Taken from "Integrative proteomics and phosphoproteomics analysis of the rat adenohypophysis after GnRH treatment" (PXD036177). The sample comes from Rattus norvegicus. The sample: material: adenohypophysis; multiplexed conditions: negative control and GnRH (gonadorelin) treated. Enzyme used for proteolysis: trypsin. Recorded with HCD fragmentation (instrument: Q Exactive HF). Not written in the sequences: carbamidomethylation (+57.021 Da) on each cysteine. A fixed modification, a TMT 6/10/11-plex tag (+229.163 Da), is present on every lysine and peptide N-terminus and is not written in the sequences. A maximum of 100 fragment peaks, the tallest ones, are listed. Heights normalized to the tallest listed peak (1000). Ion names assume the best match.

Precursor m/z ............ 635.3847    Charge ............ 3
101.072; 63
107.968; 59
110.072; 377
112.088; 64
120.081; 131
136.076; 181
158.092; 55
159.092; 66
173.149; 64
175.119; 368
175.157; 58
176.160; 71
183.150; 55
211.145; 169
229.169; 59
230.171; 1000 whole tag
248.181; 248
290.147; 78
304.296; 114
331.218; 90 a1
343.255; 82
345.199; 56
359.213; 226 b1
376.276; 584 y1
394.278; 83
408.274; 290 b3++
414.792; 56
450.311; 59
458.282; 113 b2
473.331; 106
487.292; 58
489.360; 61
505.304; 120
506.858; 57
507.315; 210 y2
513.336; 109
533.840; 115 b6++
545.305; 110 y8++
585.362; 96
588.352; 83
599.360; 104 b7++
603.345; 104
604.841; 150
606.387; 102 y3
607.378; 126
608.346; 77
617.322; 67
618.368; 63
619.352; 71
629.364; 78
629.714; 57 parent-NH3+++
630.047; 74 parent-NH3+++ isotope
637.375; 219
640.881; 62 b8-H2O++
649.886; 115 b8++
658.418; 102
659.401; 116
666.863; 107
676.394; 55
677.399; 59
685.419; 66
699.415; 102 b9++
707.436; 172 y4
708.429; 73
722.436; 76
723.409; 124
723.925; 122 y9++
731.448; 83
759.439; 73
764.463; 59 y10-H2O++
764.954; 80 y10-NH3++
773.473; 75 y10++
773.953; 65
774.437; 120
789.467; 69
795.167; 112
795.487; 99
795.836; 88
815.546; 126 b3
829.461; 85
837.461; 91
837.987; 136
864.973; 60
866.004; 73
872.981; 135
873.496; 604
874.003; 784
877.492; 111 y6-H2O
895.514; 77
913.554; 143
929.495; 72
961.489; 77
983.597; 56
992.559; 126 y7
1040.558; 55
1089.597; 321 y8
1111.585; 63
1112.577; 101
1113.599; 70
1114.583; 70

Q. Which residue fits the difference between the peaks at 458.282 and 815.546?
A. A gap of 357.264 fits lysine (K) with a TMT 6/10/11-plex tag, residue mass 357.258.

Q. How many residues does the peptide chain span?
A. 11 residues in total.

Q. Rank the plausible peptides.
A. EVKPPGMTVMK
Certainty: very strong, 99%

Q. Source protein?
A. Phytanoyl-CoA dioxygenase, peroxisomal (Phyh, P57093), residues 92 to 102.

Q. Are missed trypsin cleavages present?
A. No.

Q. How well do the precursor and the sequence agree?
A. That is an error of +4.2 ppm, since the calculated m/z is 635.3821.